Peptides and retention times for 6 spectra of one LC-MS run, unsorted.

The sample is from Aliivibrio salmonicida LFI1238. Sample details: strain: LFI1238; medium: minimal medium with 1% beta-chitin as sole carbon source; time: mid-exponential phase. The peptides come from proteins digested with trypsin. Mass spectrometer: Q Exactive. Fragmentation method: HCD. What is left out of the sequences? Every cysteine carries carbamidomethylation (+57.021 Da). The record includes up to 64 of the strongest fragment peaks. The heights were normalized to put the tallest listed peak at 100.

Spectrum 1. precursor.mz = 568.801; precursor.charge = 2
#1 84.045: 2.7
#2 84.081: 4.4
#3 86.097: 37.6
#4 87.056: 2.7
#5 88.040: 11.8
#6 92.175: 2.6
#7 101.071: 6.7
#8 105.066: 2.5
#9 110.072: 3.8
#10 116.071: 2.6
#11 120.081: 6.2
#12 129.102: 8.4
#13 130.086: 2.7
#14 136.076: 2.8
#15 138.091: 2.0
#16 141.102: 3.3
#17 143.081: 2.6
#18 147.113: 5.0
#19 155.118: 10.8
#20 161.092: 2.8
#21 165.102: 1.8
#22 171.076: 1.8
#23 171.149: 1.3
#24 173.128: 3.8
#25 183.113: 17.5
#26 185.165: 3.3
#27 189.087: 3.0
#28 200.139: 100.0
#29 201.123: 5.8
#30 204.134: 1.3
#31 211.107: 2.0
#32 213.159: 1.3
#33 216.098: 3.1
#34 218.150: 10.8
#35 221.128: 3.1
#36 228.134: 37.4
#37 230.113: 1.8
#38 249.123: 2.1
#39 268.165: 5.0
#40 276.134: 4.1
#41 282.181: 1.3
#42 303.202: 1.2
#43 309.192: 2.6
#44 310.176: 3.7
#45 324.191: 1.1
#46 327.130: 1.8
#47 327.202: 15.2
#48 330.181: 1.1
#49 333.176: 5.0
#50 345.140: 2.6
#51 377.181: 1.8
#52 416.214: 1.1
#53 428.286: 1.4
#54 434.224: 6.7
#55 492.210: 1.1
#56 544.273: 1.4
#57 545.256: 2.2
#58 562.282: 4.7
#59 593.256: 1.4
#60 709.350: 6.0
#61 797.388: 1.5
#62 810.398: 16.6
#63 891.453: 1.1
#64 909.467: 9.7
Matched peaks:
- y1, 147.113
- y2, 218.150
- y3, 333.176
- y4, 434.224
- y5, 562.282
- y6, 709.350
- y7, 810.398
- y8, 909.467
- b2, 228.134
- b3, 327.202
- y1-H2O, 129.102
- y1-NH3, 130.086
- y2-NH3, 201.123
- y4-H2O, 416.214
- y5-H2O, 544.273
- y5-NH3, 545.256
- y8-H2O, 891.453
- b2-NH3, 211.107
- b3-H2O, 309.192
- b3-NH3, 310.176
- a1, 87.056
- a2, 200.139
- internal LV-CO, 185.165
- internal LV, 213.159
- internal TF-CO, 221.128
- internal QT, 230.113
- internal TF, 249.123
- internal FQ, 276.134
- internal QTD-H2O, 327.130
- internal QTD, 345.140
- internal TFQ, 377.181
- internal FQTD, 492.210
- Imm-Q-NH3, 84.045
- Imm-K-NH3, 84.081
- Imm-L/I, 86.097
- Imm-D, 88.040
- Imm-Q, 101.071
- Imm-F, 120.081
Rank 1: NLVTFQTDAK
Confidence: secure, 99%
Close rivals: none in contention
Eluted at 24.1 min

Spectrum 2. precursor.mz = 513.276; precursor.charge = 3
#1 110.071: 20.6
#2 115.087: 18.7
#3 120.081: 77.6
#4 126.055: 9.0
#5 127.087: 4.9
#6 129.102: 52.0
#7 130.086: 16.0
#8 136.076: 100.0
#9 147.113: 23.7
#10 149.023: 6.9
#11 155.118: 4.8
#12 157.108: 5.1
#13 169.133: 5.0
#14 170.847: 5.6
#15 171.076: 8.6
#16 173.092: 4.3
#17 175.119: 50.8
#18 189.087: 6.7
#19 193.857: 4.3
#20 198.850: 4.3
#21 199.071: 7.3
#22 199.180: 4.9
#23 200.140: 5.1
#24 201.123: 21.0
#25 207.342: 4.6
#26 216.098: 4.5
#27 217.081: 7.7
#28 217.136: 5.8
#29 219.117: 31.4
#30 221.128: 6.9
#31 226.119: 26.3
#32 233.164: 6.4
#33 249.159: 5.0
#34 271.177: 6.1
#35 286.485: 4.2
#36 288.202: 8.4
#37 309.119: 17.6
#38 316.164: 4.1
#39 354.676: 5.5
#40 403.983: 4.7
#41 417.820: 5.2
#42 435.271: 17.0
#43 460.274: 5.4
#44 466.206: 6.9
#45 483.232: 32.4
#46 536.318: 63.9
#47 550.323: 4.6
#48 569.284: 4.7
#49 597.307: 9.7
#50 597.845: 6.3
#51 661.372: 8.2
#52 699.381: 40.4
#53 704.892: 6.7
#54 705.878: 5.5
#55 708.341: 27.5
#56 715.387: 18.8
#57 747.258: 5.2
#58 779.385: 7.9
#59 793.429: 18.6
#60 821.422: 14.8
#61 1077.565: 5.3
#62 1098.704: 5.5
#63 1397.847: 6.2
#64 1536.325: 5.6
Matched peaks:
- y1, 175.119
- y2, 288.202
- y3, 435.271
- y4, 536.318
- y5, 699.381
- y10++, 661.372
- y11++, 704.892
- b2, 217.081
- y1-H2O, 157.108
- y2-NH3, 271.177
- b2-H2O, 199.071
- b4-H2O, 483.232
- b6-H2O, 708.341
- b6-H2O++, 354.676
- b7-H2O, 821.422
- a2, 189.087
- internal SQ, 216.098
- internal PQ, 226.119
- Imm-F, 120.081
- Imm-Y, 136.076
Rank 1: ESQRPQLYTFLR
Confidence: secure, 99%
Close rivals: none in contention
Eluted at 69.4 min

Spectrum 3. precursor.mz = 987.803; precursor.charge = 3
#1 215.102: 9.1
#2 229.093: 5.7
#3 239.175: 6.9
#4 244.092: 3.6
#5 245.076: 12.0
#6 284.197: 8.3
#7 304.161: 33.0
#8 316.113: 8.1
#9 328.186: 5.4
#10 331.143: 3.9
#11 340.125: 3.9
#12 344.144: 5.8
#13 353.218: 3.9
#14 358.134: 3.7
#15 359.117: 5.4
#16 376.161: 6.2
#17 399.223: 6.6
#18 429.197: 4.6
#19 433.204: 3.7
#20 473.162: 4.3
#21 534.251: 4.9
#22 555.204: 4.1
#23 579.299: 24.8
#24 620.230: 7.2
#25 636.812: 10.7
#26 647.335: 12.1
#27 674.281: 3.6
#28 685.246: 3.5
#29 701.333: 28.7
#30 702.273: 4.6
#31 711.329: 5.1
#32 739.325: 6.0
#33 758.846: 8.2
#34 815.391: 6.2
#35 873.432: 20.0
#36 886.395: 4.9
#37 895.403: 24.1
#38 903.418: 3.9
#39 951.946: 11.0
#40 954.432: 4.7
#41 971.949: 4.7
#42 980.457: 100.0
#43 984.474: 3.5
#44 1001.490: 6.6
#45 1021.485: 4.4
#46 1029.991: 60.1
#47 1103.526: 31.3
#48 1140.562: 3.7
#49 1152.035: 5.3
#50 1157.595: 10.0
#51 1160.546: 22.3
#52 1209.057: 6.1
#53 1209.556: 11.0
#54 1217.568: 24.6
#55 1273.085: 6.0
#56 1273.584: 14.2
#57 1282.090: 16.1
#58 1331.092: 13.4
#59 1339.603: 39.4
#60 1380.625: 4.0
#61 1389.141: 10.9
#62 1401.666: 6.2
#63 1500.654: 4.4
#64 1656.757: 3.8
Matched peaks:
- y2, 304.161
- y3, 433.204
- y4, 534.251
- y5, 647.335
- y7, 873.432
- y8, 1001.490
- y9, 1157.595
- y9++, 579.299
- y10++, 636.812
- y11, 1401.666
- y11++, 701.333
- y12++, 758.846
- y13++, 815.391
- y14++, 895.403
- y15++, 951.946
- y16++, 980.457
- y17++, 1029.991
- y18++, 1103.526
- y19++, 1160.546
- y20++, 1217.568
- y21++, 1282.090
- y22++, 1339.603
- y23++, 1389.141
- b3, 284.197
- b4, 399.223
- b8, 903.418
- y9-NH3, 1140.562
- y17-NH3++, 1021.485
- y19-NH3++, 1152.035
- y20-NH3++, 1209.057
- y21-H2O++, 1273.085
- y21-NH3++, 1273.584
- y22-NH3++, 1331.092
- y23-NH3++, 1380.625
- b7-NH3, 739.325
- b8-NH3, 886.395
- b9-H2O, 984.474
- b17-H2O++, 971.949
- internal VD, 215.102
- internal NN, 229.093
- internal EN, 244.092
- internal DE, 245.076
- internal LVD, 328.186
- internal GLC, 331.143
- internal ENN-H2O, 340.125
- internal VDE, 344.144
- internal ENN, 358.134
- internal DEN, 359.117
- internal NNF, 376.161
- internal DENN, 473.162
- y20-NH3++ isotope, 1209.556
Rank 1: ALVDENNFVGLCIDEDRQPELTEER
Confidence: secure, 99%
Close rivals: none in contention
Eluted at 43.9 min

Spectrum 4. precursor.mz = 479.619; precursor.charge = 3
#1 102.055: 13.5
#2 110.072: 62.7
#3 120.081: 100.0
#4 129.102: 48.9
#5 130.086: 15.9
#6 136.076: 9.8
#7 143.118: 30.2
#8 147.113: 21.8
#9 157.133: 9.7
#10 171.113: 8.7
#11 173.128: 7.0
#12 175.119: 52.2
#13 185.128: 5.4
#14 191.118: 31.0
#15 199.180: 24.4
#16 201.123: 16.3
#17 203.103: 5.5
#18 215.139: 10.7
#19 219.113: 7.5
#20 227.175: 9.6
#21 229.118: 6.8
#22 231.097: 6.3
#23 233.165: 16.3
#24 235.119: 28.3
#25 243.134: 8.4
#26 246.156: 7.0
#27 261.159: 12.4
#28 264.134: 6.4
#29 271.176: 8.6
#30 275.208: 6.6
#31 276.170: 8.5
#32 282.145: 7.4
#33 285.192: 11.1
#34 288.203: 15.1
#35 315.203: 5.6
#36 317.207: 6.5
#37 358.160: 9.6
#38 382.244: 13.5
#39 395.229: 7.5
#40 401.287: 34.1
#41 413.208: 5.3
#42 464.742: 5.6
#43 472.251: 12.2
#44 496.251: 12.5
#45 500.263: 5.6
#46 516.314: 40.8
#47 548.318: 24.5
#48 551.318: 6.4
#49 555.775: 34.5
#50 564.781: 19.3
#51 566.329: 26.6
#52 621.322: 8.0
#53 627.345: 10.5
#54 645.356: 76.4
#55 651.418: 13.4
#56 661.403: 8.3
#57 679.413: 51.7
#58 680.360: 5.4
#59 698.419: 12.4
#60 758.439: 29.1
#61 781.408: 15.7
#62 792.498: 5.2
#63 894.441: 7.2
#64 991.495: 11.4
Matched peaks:
- y1, 175.119
- y2, 288.203
- y3, 401.287
- y4, 516.314
- y5, 645.356
- y6, 758.439
- b3, 285.192
- b4, 382.244
- b6, 566.329
- b7, 679.413
- b8, 792.498
- y2-NH3, 271.176
- y5-H2O, 627.345
- b6-H2O, 548.318
- b7-H2O, 661.403
- a7, 651.418
- internal PPS-H2O, 264.134
- internal PPS, 282.145
- internal IED, 358.160
- internal PPSL, 395.229
- Imm-E, 102.055
Rank 1: KGVPPSLIEDILR
Confidence: secure, 99%
Close rivals: none in contention
Eluted at 40.4 min

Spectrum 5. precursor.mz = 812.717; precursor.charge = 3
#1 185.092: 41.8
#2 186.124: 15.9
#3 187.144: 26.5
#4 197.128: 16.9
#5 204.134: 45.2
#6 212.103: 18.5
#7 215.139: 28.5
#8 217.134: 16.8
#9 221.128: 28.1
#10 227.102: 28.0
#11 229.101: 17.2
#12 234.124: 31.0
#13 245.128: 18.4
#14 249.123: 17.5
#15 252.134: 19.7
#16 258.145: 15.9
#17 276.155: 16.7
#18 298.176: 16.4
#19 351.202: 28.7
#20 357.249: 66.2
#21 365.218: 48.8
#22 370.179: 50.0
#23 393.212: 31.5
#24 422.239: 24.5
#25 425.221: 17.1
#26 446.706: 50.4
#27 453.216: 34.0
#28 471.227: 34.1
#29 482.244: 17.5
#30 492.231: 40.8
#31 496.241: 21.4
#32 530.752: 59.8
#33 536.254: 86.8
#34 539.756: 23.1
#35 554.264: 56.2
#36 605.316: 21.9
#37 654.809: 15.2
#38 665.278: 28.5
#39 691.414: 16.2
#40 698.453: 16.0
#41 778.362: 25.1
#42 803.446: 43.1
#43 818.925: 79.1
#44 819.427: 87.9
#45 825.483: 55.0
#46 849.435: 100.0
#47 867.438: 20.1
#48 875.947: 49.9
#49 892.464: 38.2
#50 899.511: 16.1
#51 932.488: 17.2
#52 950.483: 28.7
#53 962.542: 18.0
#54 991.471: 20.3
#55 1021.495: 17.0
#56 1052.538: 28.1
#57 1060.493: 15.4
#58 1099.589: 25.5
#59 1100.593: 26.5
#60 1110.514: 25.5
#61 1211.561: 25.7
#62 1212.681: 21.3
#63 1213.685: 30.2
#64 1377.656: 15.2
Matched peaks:
- y2, 276.155
- y4, 492.231
- y5, 605.316
- y7, 849.435
- y7++, 425.221
- y8, 950.483
- y9, 1110.514
- y10, 1211.561
- b5, 665.278
- b6, 778.362
- b7++, 446.706
- b8, 991.471
- b8++, 496.241
- b9++, 539.756
- y2-H2O, 258.145
- b9-H2O, 1060.493
- b9-H2O++, 530.752
- b11-H2O++, 654.809
- a2, 234.124
Rank 1: NFEHHLNVSFTCTPFLSEEK
Confidence: secure, 99%
Close rivals: none in contention
Eluted at 35.8 min

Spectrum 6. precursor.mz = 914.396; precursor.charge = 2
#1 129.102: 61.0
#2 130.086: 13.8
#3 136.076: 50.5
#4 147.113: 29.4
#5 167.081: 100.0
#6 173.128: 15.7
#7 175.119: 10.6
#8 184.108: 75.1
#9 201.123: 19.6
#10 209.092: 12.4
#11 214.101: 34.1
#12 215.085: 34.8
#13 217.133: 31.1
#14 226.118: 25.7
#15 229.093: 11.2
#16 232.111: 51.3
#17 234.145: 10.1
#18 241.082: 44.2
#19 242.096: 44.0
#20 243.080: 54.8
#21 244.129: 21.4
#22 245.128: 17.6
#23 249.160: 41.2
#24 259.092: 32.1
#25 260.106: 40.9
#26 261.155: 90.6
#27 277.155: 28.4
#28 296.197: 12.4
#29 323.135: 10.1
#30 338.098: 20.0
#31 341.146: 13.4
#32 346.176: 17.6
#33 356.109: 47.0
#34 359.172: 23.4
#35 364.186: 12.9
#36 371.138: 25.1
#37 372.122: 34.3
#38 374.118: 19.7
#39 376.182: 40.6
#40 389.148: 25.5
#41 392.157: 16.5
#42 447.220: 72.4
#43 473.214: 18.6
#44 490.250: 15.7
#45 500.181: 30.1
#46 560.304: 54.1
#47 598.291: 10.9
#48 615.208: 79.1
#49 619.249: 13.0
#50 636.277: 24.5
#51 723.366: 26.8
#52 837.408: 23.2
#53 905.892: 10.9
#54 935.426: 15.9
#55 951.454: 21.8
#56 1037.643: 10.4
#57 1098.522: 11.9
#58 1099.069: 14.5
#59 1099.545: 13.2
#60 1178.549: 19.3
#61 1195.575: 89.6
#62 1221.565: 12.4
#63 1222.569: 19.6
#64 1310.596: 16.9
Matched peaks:
- y1, 147.113
- y2, 261.155
- y3, 376.182
- y4, 447.220
- y5, 560.304
- y6, 723.366
- y7, 837.408
- y8, 951.454
- y9, 1098.522
- y10, 1195.575
- y10++, 598.291
- y11, 1310.596
- b2, 260.106
- b3, 389.148
- y1-H2O, 129.102
- y1-NH3, 130.086
- y2-NH3, 244.129
- y10-NH3, 1178.549
- b2-H2O, 242.096
- b2-NH3, 243.080
- b3-H2O, 371.138
- b3-NH3, 372.122
- b4-H2O, 500.181
- b5-H2O, 615.208
- a2, 232.111
- internal PF-CO, 217.133
- internal NN, 229.093
- internal EE-H2O, 241.082
- internal PF, 245.128
- internal YL-CO, 249.160
- internal EE, 259.092
- internal YL, 277.155
- internal EED-H2O, 356.109
- internal PFN, 359.172
- internal EED, 374.118
- internal NNY, 392.157
- internal PFNN, 473.214
- internal PFNNY, 636.277
- Imm-Y, 136.076
Rank 1: QMEEDPFNNYLADNK
Confidence: secure, 99%
Close rivals: none in contention
Eluted at 37.4 min